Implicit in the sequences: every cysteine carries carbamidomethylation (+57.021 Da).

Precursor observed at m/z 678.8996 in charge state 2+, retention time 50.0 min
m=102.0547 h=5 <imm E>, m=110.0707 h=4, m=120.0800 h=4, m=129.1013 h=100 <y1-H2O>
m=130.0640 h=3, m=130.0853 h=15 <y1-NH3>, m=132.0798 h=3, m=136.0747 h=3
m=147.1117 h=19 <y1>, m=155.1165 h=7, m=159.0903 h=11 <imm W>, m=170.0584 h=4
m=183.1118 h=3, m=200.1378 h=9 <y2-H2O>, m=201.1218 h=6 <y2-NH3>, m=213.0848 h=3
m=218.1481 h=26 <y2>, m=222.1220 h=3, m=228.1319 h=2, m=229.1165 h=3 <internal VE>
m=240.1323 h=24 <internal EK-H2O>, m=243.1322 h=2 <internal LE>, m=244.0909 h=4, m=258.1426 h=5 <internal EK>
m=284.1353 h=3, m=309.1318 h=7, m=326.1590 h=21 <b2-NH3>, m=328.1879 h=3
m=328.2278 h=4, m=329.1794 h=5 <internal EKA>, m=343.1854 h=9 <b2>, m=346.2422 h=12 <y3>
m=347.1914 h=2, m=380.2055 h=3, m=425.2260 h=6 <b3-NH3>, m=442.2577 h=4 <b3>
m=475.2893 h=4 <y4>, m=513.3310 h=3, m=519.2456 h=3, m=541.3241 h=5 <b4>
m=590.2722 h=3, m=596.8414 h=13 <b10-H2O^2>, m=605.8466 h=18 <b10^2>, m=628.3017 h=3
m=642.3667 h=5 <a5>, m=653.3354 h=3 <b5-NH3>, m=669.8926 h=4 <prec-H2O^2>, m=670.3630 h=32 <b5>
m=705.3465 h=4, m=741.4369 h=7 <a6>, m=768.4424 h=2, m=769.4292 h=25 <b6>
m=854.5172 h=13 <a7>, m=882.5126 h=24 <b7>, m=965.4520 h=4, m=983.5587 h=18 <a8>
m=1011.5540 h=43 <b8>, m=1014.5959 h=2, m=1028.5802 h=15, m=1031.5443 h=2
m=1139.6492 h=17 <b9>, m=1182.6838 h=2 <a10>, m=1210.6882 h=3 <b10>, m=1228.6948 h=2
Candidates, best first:
1. WRVVEVLEKAK	confident
Calculated mass: 1355.7925 Da
Matched intensity: 83%
Backbone bonds with an ion: 9 of 10
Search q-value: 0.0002
Order not fixed by the main ion series: W1-R2

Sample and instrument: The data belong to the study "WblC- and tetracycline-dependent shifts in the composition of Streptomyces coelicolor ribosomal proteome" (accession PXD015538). Organism of origin: Streptomyces coelicolor A3(2). YEME cultures treated with 0.25 µg/ml tetracycline for 2 h; 70S ribosomes purified by sucrose gradient, urea denatured, reduced, alkylated, trypsin digested, C18 cleaned; nanoLC C18 100 min gradient, Q Exactive HCD, label-free quantification in MaxQuant. Experimental condition: strain: A3(2); material: 70S ribosome fraction; genotype: wild type; treatment: untreated. Digestion protease: trypsin. Mass spectrometer: Q Exactive. Fragmentation method: HCD.